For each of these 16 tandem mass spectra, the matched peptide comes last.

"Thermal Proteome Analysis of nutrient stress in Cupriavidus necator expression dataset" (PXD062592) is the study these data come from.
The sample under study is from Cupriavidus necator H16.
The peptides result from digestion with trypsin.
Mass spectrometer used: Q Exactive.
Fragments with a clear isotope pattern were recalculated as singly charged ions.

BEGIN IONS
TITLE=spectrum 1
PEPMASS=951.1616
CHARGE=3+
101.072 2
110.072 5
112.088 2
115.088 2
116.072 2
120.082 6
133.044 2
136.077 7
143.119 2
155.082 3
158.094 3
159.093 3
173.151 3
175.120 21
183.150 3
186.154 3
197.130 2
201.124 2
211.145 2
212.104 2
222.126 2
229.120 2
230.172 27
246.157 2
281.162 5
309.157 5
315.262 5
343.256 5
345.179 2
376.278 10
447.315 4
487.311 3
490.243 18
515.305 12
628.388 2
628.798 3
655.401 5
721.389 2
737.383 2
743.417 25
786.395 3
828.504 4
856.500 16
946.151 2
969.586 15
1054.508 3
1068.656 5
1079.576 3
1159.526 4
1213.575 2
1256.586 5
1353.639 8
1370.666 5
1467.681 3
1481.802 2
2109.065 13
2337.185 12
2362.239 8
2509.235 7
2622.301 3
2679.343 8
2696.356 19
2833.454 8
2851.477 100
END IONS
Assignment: [+229.1629]-LGDLDILVNNAGGPPPGNFRDWER
How sure: good, 90%
Runners-up: none found
Molecular formula: C124[13C]4H196N35[15N]O38
Protein match: Dehydrogenase with different specificities (Related to short-chain alcohol dehydrogenases) (H16_A0931, Q0KD44)
Position in protein: 82-105
Precursor neutral mass: 2850.463 Da
Annotation:
ion	m/z
precursor	2851.48
intact tag	230.17
b5	743.42
y1	175.12
y3	490.24
b6	856.50
b7	969.59
y19	2109.07
y21	2337.19
b3	515.31
y11-NH3	1353.64
b21	2362.24
y23	2509.24
imm F	120.08
b8	1068.66
b1	343.26
a1	315.26
y11	1370.67
y10-NH3	1256.59
int(GGPP)	309.16
y9-NH3	1159.53
a6	828.50
y10-NH3(2+)	628.80
int(GP)	155.08
a3	487.31
imm W	159.09
y1-NH3	158.09
y13-NH3	1467.68
b4	628.39
int(DL)	229.12
imm R-NH3	112.09
int(GGP)	212.10
int(DL-CO)	201.12

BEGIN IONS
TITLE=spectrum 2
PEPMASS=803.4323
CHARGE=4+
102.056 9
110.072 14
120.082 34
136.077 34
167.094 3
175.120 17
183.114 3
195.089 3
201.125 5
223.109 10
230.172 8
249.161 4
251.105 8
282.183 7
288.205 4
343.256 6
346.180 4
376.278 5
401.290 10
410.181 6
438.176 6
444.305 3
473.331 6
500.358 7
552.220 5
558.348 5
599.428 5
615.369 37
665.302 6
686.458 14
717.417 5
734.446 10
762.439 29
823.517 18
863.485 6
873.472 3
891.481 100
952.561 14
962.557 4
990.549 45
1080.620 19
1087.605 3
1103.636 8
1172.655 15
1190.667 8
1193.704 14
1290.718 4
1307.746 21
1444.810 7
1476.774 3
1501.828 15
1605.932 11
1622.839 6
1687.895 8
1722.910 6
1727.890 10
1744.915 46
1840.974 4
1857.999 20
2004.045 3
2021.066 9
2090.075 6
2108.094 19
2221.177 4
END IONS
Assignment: [+229.1629]-LTNGFEVISYIGGEGHNLQEHSVVLIR
How sure: firm, 99%
Runners-up: none found
Molecular formula: C141[13C]4H229N38[15N]O43
Protein match: Small ribosomal subunit protein uS12 (rpsL, Q0K609)
Position in protein: 57-83
Precursor neutral mass: 3209.700 Da
Annotation:
ion	m/z
b6	891.48
y16	1744.92
b7	990.55
b4	615.37
imm F	120.08
imm Y	136.08
b5	762.44
y11	1307.75
y17	1858.00
y9	1080.62
y19	2108.09
y7	823.52
y1	175.12
b9-H2O	1172.66
y13	1501.83
imm H	110.07
y10	1193.70
y6	686.46
y8	952.56
a5	734.45
int(SY-CO)	223.11
y3	401.29
y16-NH3	1727.89
y18	2021.07
imm E	102.06
b9	1190.67
int(SY)	251.11
intact tag	230.17
y15	1687.90
b8	1103.64
y4	500.36
y12	1444.81
b1	343.26
int(EGHN)	438.18
y19-H2O	2090.08
a6	863.49
int(IS)	201.13
y5	599.43
b3	558.35
y2	288.21
y17-NH3	1840.97
y11-NH3	1290.72
a7	962.56
y20	2221.18
int(GH)	195.09
b6-H2O	873.47
b2	444.31
int(IS-H2O)	183.11
int(GH-CO)	167.09
y18-NH3	2004.05

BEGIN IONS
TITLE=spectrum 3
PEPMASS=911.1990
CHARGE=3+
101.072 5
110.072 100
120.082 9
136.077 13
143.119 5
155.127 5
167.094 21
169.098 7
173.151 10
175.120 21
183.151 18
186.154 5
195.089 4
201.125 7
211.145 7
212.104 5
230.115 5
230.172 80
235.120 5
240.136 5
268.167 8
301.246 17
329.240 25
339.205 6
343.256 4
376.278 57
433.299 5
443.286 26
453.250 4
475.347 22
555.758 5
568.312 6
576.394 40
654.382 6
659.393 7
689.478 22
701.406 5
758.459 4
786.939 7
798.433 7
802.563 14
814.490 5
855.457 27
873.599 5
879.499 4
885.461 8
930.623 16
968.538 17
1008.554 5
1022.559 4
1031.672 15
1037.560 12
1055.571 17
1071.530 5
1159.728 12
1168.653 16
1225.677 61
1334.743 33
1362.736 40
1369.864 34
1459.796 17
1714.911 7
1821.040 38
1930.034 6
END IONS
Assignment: [+229.1629]-VNPNGSGISLGHPIGATGALITVK[+229.1629]
How sure: firm, 99%
Runners-up: none found
Molecular formula: C116[13C]8H209N31[15N]2O35
Protein match: Beta-ketothiolase BktB (bktB, Q0KBP1)
Position in protein: 339-362
Precursor neutral mass: 2730.575 Da
Annotation:
ion	m/z
imm H	110.07
intact tag	230.17
b11	1225.68
y1	376.28
y3	576.39
b12	1362.74
y12	1369.86
a12	1334.74
b7	855.46
b2	443.29
b1	329.24
y4	689.48
y2	475.35
int(GH-CO)	167.09
int(PI-CO)	183.15
b8	968.54
b13	1459.80
a1	301.25
b9	1055.57
b10	1168.65
y7	930.62
y8	1031.67
y5	802.56
y10	1159.73
b9-H2O	1037.56
int(PIG)	268.17
int(PI)	211.15
b14(2+)	786.94
b6	798.43
int(IS)	201.13
b19	1930.03
int(PIGA)	339.21
b4	654.38
int(HP)	235.12
int(NP)	212.10
int(GAT)	230.12
y6	873.60
int(GH)	195.09

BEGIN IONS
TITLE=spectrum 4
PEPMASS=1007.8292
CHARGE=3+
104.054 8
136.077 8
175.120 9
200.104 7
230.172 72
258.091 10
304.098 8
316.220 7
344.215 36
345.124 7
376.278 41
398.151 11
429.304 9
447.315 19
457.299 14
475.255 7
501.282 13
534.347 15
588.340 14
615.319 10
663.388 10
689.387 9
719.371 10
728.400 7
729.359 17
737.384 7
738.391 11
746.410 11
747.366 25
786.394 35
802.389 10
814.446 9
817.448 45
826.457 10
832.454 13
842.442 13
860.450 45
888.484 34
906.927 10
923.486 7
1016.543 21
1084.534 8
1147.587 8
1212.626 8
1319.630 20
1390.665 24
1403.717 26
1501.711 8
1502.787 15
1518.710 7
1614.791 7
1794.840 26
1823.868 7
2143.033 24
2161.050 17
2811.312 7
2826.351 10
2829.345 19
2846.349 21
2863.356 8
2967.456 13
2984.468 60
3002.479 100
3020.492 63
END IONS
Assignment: [+229.1629]-NMITGAAQMDGAILVC[+57.0215]SAADGPM[+15.9949]PQTR
How sure: good, 90%
Runners-up: none found
Molecular formula: C121[13C]4H210N35[15N]O42S4
Protein match: Elongation factor Tu (tuf1, Q0K5Z9)
Position in protein: 91-117
Precursor neutral mass: 3020.466 Da
Annotation:
ion	m/z
intact tag	230.17
b6	817.45
b1	344.22
b7	888.48
b12	1390.67
b8	1016.54
b11	1319.63
b26-H2O	2829.35
b3	588.34
y4	501.28
b5	746.41
y7-CH4SO	738.39
y7	802.39
y1	175.12
b4	689.39
int(MDG)	304.10
imm M	104.05
b9	1147.59
a1	316.22
y14	1518.71
b5-H2O	728.40
int(GAA)	200.10
b2	475.26

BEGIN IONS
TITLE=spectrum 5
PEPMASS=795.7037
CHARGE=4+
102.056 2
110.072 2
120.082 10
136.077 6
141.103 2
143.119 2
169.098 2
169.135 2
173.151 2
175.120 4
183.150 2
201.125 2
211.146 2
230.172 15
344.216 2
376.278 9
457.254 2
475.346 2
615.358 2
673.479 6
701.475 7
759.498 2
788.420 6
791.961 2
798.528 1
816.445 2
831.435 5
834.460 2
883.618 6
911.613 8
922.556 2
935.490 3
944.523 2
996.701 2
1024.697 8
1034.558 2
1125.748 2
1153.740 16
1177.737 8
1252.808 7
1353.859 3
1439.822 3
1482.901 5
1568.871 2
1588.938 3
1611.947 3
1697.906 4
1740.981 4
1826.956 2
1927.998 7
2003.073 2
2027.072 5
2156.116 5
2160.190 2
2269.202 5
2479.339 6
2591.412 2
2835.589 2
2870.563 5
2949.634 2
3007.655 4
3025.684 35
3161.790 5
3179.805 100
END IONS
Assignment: [+229.1629]-NK[+229.1629]PILEVTEEEFDRVYAVNVK[+229.1629]
How sure: firm, 99%
Runners-up: none found
Molecular formula: C136[13C]12H238N31[15N]3O42
Protein match: SDR family oxidoreductase (H16_A0743, Q0KDN0)
Position in protein: 96-116
Precursor neutral mass: 3178.786 Da
Annotation:
ion	m/z
precursor	3179.81
b6	1153.74
intact tag	230.17
imm F	120.08
y1	376.28
b5	1024.70
y8	1177.74
b4	911.61
b2	701.48
y14	1928.00
b7	1252.81
a2	673.48
y19	2479.34
a4	883.62
imm Y	136.08
y17	2269.20
y16	2156.12
b9	1482.90
y15	2027.07
b11	1740.98
y12	1697.91
y10	1439.82
b8	1353.86
b10	1611.95
y11	1568.87
y13	1826.96
y2	475.35
y5	759.50
b18	2591.41
a5	996.70
imm E	102.06
a6	1125.75
y6	922.56
b12(2+)	944.52
b13	2003.07
b1	344.22
b3	798.53

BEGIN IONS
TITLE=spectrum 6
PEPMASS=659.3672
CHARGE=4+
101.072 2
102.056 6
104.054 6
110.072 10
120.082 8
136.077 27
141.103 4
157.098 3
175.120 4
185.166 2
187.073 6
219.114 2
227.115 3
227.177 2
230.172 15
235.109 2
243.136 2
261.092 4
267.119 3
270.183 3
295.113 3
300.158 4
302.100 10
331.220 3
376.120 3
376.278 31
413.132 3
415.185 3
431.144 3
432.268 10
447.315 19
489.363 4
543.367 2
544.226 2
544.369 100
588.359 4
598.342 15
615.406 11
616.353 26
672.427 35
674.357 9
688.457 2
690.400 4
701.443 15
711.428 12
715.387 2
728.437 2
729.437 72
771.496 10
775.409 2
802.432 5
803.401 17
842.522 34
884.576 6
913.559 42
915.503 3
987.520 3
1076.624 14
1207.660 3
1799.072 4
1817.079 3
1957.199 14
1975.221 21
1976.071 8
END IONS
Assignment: [+229.1629]-TTPSIIAYMEDGEILVGAPAK[+229.1629]
How sure: firm, 99%
Runners-up: none found
Molecular formula: C113[13C]8H198N24[15N]2O36S
Protein match: Chaperone protein DnaK (dnaK, Q0K757)
Position in protein: 35-55
Precursor neutral mass: 2633.440 Da
Annotation:
ion	m/z
y3	544.37
b5	729.44
b7	913.56
y5	672.43
b6	842.52
y1	376.28
imm Y	136.08
b4	616.35
y2	447.32
b4-H2O	598.34
a5	701.44
intact tag	230.17
b8	1076.62
b5-H2O	711.43
y4	615.41
b2	432.27
int(EDG)	302.10
y6	771.50
imm M	104.05
imm E	102.06
int(GE)	187.07
y7	884.58
int(GEI)	300.16
a4	588.36
int(ME)	261.09
int(VG)	157.10
int(EDGE)	431.14
int(YM-CO)	267.12
int(DGEI)	415.19
int(MED)	376.12
b1	331.22
int(LVG)	270.18
int(YM)	295.11
b9	1207.66
int(EI)	243.14
int(AY)	235.11
int(II)	227.18

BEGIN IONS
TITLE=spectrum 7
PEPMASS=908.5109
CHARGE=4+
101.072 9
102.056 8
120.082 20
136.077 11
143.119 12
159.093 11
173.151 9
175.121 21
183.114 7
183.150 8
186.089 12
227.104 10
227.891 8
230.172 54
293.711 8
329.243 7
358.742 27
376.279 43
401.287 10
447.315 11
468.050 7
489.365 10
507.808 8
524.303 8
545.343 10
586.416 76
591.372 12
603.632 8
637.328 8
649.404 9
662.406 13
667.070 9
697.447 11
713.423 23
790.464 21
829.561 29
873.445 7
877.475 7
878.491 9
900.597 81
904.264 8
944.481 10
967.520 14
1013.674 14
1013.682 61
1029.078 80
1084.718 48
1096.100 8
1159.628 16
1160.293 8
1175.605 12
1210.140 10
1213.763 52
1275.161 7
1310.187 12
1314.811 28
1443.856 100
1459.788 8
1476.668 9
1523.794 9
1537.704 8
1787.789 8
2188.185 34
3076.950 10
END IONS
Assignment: [+229.1629]-K[+229.1629]EIAIAETEMPGLMAIRDEFAAAQPLK[+229.1629]
How sure: good, 90%
Runners-up: none found
Molecular formula: C154[13C]12H275N36[15N]3O46S2
Protein match: Adenosylhomocysteinase (ahcY, Q0KF25)
Position in protein: 24-50
Precursor neutral mass: 3630.014 Da
Annotation:
ion	m/z
b9	1443.86
b4	900.60
y17(2+)	1029.08
y3	586.42
intact tag	230.17
b7	1213.76
b6	1084.72
y1	376.28
y18	2188.19
b3	829.56
b8	1314.81
b2(2+)	358.74
b9-H2O(2+)	713.42
imm F	120.08
b5	1013.67
y4-NH3	697.45
y2	489.37
imm Q	101.07
imm E	102.06
y3(2+)	293.71
precursor-NH3(4+)	904.26

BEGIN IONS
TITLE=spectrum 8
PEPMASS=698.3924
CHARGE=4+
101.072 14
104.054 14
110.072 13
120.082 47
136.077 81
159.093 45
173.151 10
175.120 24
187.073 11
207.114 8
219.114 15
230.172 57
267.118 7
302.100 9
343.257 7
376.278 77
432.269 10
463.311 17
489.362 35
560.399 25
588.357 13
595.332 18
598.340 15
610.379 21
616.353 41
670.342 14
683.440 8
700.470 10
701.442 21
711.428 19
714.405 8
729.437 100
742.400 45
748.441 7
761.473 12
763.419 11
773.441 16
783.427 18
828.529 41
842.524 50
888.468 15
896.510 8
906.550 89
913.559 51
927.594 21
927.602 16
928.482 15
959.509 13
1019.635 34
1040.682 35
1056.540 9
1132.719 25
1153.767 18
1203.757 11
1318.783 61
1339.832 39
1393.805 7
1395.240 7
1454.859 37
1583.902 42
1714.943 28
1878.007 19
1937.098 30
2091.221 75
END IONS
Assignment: [+229.1629]-TTPSIIAYMEDGEILVGAPAK[+229.1629]R
How sure: firm, 99%
Runners-up: none found
Molecular formula: C119[13C]8H210N28[15N]2O37S
Protein match: Chaperone protein DnaK (dnaK, Q0K757)
Position in protein: 35-56
Precursor neutral mass: 2789.540 Da
Annotation:
ion	m/z
b5	729.44
imm Y	136.08
intact tag	230.17
b7	913.56
b6	842.52
y13	1583.90
b4	616.35
y6	828.53
y11	1339.83
y12	1454.86
y8	1040.68
y14	1714.94
y1	175.12
y7	927.59
a5	701.44
b5-H2O	711.43
y15	1878.01
y9	1153.77
b4-H2O	598.34
imm M	104.05
a4	588.36
int(GE)	187.07
b2	432.27
y4	700.47
int(EDG)	302.10
y4-NH3	683.44

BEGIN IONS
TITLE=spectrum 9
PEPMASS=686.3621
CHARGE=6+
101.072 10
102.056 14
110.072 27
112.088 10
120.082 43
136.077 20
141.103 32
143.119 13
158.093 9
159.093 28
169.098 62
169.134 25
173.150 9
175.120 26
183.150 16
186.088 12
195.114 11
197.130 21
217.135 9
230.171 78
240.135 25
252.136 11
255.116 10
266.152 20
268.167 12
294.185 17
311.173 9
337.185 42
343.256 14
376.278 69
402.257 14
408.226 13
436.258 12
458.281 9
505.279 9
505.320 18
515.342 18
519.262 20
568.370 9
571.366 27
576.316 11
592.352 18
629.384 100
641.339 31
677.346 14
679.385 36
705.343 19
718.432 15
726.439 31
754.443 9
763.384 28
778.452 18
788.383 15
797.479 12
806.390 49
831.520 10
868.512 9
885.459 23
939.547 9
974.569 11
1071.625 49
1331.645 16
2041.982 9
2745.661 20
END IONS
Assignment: [+229.1629]-DSSWTPATANALC[+57.0215]DGALAPAAPAPAPAPVAPPVVSSEK[+229.1629]
How sure: good, 90%
Runners-up: none found
Molecular formula: C177[13C]8H292N44[15N]2O57S
Protein match: OmpA family protein (H16_A0788, Q0KDI6)
Position in protein: 56-93
Precursor neutral mass: 4112.129 Da
Annotation:
ion	m/z
intact tag	230.17
y1	376.28
b5	806.39
y8	1071.63
int(PAAP)	337.19
y4	679.39
imm W	159.09
int(APA)	240.14
int(PAP)	266.15
b3	519.26
b4	705.34
y3	592.35
y5	778.45
y2	505.32
int(PPV)	294.19
b11	1331.65
b5-H2O	788.38
imm E	102.06
a4	677.35
int(PAAPA)	408.23
int(APV)	268.17
int(PAPVA)	436.26
y7	974.57
int(PAAPAP)	505.28
int(APAA)	311.17

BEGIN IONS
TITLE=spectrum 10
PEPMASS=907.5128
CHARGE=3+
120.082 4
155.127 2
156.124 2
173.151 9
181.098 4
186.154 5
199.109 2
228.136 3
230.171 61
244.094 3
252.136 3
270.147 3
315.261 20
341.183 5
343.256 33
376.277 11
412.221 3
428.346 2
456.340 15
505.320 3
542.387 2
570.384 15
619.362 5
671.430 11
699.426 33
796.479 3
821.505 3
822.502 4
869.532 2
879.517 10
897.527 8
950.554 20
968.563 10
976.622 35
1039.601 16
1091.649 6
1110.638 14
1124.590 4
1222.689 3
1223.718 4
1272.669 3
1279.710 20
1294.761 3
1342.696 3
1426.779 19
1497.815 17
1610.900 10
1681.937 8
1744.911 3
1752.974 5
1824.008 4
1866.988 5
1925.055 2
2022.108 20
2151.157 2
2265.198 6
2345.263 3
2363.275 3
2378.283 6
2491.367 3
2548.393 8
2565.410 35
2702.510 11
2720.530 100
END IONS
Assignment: [+229.1629]-IINEPTAAALAFGMDK[+229.1629]NEK[+229.1629]
How sure: firm, 99%
Runners-up: none found
Molecular formula: C113[13C]12H205N26[15N]3O35S
Protein match: Chaperone protein DnaK (dnaK, Q0K757)
Position in protein: 168-186
Precursor neutral mass: 2719.517 Da
Annotation:
ion	m/z
precursor	2720.53
intact tag	230.17
y4	976.62
b1	343.26
b4	699.43
b7-H2O	950.55
y15	2022.11
a1	315.26
y7	1279.71
y8	1426.78
y9	1497.82
b8	1039.60
b2	456.34
b3	570.38
b9	1110.64
a4	671.43
y1	376.28
y10	1610.90
b6-H2O	879.52
b7	968.56
y11	1681.94
b6	897.53
y5	1091.65
y17	2265.20
y18	2378.28
y3	619.36
y12	1752.97
int(PTAA)	341.18
int(PT-H2O)	181.10
y17-NH3(2+)	1124.59
b10	1223.72
y13	1824.01
imm F	120.08
y2	505.32
y6	1222.69
int(PTA)	270.15
int(PTA-H2O)	252.14
b11	1294.76
int(PTAAA)	412.22
b15	1744.91
b5	796.48
int(NE)	244.09
b18	2345.26
int(IN)	228.14
int(PT)	199.11
y16	2151.16
a6	869.53
a2	428.35
y14	1925.06
a3	542.39

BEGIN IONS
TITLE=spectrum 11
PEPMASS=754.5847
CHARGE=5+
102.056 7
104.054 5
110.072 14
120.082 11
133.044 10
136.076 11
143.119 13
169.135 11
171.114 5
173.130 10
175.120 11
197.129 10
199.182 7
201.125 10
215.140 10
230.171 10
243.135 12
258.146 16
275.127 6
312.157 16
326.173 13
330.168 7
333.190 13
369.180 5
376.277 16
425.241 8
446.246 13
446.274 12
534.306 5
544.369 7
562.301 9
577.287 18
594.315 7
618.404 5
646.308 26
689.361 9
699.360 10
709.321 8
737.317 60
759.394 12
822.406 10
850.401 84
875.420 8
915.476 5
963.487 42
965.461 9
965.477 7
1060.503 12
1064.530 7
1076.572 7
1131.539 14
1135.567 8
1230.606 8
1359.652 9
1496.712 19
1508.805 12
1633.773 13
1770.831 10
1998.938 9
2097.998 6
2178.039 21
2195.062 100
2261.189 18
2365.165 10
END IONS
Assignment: [+229.1629]-SEMC[+57.0215]LILESLGIPVEVHHHEVAGQGQNEIGTR
How sure: good, 90%
Runners-up: none found
Molecular formula: C158[13C]4H263N46[15N]O52S2
Protein match: Glutamine synthetase (glnA1, Q0K990)
Position in protein: 196-227
Precursor neutral mass: 3767.887 Da
Annotation:
ion	m/z
b5	850.40
b4	737.32
b6	963.49
b3	577.29
int(LES-H2O)	312.16
int(SLG)	258.15
imm H	110.07
y3	333.19
b2	446.25
int(PVE)	326.17
y4	446.27
y1	175.12
intact tag	230.17
a5	822.41
imm C(cam)	133.04
int(PVEVHH)	699.36
int(PVEVH)	562.30
y6	689.36
int(PVEV)	425.24
a4	709.32
int(LES)	330.17
imm E	102.06
b7	1076.57
imm M	104.05

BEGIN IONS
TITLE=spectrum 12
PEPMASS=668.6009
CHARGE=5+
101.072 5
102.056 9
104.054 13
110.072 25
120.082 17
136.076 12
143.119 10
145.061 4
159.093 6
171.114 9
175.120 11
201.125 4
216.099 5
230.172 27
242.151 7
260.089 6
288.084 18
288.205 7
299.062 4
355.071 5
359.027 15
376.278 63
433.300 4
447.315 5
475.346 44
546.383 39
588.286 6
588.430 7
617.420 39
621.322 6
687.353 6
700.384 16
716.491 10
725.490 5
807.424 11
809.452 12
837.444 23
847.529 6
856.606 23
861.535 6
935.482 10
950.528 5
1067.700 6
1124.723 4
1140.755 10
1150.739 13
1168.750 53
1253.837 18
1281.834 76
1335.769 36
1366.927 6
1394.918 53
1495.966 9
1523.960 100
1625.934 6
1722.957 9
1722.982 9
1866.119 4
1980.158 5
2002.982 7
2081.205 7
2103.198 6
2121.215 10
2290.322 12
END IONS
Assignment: [+229.1629]-GVLK[+229.1629]PGGTIIEPTSGNTGIGLAMVAAVK[+229.1629]
How sure: firm, 99%
Runners-up: none found
Molecular formula: C141[13C]12H263N34[15N]3O42S
Protein match: Cysteine synthase (cysK4, Q0JYL4)
Position in protein: 57-84
Precursor neutral mass: 3337.968 Da
Annotation:
ion	m/z
b11	1523.96
b9	1281.83
y1	376.28
b10	1394.92
b8	1168.75
y2	475.35
y4	617.42
y3	546.38
intact tag	230.17
b4	856.61
a9	1253.84
imm M	104.05
b8-H2O	1150.74
b20-H2O	2290.32
a8	1140.76
int(GI-CO)	143.12
y5	716.49
b18-NH3	2121.22
int(GI)	171.11
a11	1495.97
imm E	102.06
int(GLA)	242.15
b17	2081.21
y6	847.53
b7	1067.70
a10	1366.93
b13(2+)	861.54
int(NT)	216.10
b16	1980.16
b15	1866.12
int(SG)	145.06

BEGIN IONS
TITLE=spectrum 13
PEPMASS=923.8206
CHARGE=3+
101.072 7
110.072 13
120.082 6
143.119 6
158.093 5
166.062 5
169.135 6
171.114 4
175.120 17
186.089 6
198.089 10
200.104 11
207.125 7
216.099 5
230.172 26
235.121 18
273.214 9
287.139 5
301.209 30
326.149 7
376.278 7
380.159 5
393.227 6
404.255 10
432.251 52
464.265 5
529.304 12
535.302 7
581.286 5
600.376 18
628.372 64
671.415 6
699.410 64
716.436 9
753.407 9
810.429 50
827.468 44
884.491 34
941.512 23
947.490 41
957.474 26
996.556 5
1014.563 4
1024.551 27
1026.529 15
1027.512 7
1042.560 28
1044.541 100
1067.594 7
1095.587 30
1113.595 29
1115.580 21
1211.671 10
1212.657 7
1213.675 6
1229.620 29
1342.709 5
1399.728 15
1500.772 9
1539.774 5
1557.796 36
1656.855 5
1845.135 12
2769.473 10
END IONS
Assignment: [+229.1629]-AMPVAQGGTAVGTGLNAPHGFAAAFAR
How sure: firm, 99%
Runners-up: none found
Molecular formula: C120[13C]4H194N35[15N]O34S
Protein match: Fumarate hydratase class II (fumC, Q0K515)
Position in protein: 227-253
Precursor neutral mass: 2768.440 Da
Annotation:
ion	m/z
y10	1044.54
b4	628.37
b5	699.41
b2	432.25
y8	810.43
b6	827.47
y9	947.49
y16	1557.80
b7	884.49
b1	301.21
b10-H2O	1095.59
y12	1229.62
b10	1113.60
b9	1042.56
b9-H2O	1024.55
intact tag	230.17
b8	941.51
y11	1115.58
a4	600.38
int(PH)	235.12
y1	175.12
y14	1399.73
imm H	110.07
b3	529.30
int(AQ)	200.10
int(GGT-H2O)	198.09
precursor	2769.47
a2	404.26
y7	753.41
y15	1500.77
a1	273.21
y5	535.30
int(PH-CO)	207.13
y10-NH3	1027.51
imm Q	101.07
b11	1212.66
imm F	120.08
int(VA-CO)	143.12
a5	671.42
y3	393.23
int(QG)	186.09
int(GGT)	216.10
y1-NH3	158.09
y17	1656.86
y13	1342.71
y4	464.27
int(PHGFAA)	581.29
int(GGTA)	287.14
int(VA)	171.11
a9	1014.56

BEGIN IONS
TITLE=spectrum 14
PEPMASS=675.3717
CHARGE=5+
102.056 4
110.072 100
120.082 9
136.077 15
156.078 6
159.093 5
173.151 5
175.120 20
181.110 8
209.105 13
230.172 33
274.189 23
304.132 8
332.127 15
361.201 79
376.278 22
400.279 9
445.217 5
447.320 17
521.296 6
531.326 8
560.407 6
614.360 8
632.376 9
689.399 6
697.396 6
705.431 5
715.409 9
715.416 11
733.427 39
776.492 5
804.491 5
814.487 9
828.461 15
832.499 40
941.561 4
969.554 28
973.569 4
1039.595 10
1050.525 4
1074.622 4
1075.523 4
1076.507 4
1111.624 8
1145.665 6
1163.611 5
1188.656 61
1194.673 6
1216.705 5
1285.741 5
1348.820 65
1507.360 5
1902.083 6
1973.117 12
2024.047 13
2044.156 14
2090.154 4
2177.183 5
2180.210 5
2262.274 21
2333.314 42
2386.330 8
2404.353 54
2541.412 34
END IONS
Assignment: [+229.1629]-GLMTTVHAATATQK[+229.1629]TVDGPSNK[+229.1629]DWR
How sure: good, 90%
Runners-up: none found
Molecular formula: C138[13C]12H245N38[15N]3O44S
Protein match: Glyceraldehyde-3-phosphate dehydrogenase (gapA, Q0K700)
Position in protein: 172-196
Precursor neutral mass: 3371.822 Da
Annotation:
ion	m/z
imm H	110.07
y2	361.20
y8	1188.66
y18	2404.35
y17	2333.31
b6	832.50
b5	733.43
y19	2541.41
intact tag	230.17
b7	969.55
y16	2262.27
y1	175.12
b4	632.38
b5-H2O	715.41
b6-H2O	814.49
b2	400.28
b3	531.33
b4-H2O	614.36
y18-H2O	2386.33
b9	1111.62
y14(3+)	697.40
b10-H2O	1194.67
a6	804.49
imm W	159.09
y14	2090.15

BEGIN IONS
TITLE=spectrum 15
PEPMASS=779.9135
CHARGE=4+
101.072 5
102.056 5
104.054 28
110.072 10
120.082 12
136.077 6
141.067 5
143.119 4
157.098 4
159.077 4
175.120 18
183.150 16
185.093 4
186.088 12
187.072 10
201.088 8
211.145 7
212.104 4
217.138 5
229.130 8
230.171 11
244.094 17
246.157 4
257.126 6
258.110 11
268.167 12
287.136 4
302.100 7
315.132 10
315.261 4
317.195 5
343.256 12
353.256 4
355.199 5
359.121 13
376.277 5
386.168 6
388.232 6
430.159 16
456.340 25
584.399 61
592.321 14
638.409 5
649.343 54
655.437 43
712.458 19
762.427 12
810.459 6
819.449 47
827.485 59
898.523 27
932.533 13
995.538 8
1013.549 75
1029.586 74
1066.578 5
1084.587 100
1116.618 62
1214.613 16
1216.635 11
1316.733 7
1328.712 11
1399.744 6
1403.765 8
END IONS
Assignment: [+229.1629]-LIQAGDADAMLAGGAESTVSPLGIGGFAAAR
How sure: firm, 99%
Runners-up: none found
Molecular formula: C132[13C]4H223N36[15N]O44S
Protein match: 3-oxoacyl-[acyl-carrier-protein] synthase 2 (fabF, Q0K8M3)
Position in protein: 177-207
Precursor neutral mass: 3115.625 Da
Annotation:
ion	m/z
b9	1084.59
b8	1013.55
y11	1029.59
y12	1116.62
b3	584.40
b6	827.49
y7	649.34
y9	819.45
b4	655.44
imm M	104.05
b7	898.52
b2	456.34
b5	712.46
y1	175.12
int(AGD)	244.09
int(PL-CO)	183.15
y6	592.32
y10	932.53
int(GDAD)	359.12
imm F	120.08
b1	343.26
y8	762.43
int(AGG)	186.09
int(PLG)	268.17
int(ADA)	258.11
intact tag	230.17
b11	1328.71
int(AGDA)	315.13
int(DA)	187.07
y15	1403.77
int(AE)	201.09
b8-H2O	995.54
y2-NH3	229.13
int(DAD)	302.10
int(PL)	211.15
y14	1316.73
y4	388.23
b12	1399.74
int(QAG)	257.13
b6-NH3	810.46
imm Q	101.07
int(SPLG)	355.20
b9-H2O	1066.58
b4-NH3	638.41
y3	317.20
imm E	102.06
int(DA-CO)	159.08
int(SP)	185.09
int(SP-CO)	157.10
y2	246.16
a1	315.26

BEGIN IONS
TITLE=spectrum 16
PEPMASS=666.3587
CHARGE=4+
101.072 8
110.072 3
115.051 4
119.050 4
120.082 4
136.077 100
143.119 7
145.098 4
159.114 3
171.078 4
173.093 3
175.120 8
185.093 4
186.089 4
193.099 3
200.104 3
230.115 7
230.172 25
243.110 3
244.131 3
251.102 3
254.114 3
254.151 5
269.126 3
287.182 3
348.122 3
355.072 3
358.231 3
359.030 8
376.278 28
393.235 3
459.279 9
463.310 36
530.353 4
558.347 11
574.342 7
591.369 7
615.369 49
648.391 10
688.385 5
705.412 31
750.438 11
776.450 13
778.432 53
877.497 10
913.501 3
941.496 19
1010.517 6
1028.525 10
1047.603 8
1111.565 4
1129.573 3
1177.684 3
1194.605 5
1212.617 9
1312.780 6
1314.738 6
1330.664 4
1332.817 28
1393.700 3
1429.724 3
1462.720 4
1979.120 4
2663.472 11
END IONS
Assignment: [+229.1629]-GATVGYYSTTQASVGLTAGGQSK[+229.1629]
How sure: firm, 99%
Runners-up: none found
Molecular formula: C110[13C]8H190N28[15N]2O39
Protein match: Ysc84 actin-binding domain-containing protein (H16_A0495, Q0KEC6)
Position in protein: 97-119
Precursor neutral mass: 2661.406 Da
Annotation:
ion	m/z
imm Y	136.08
b6	778.43
b5	615.37
y2	463.31
y5	705.41
y1	376.28
intact tag	230.17
b7	941.50
y6	776.45
a6	750.44
b4	558.35
y7	877.50
b8	1028.53
y4	648.39
b3	459.28
b10-H2O	1212.62
imm Q	101.07
y9	1047.60
y3	591.37
int(TQ)	230.12
y3-NH3	574.34
b8-H2O	1010.52
y5-NH3	688.39
b9-H2O	1111.57
a4	530.35
int(GQ)	186.09
int(AT-CO)	145.10
int(GG)	115.05
int(YS)	251.10
b2	358.23
y3-H2O(2+)	287.18
a7	913.50
b12	1429.72
int(AT)	173.09
int(SVG)	244.13
b9	1129.57
int(QA)	200.10
int(GGQ)	243.11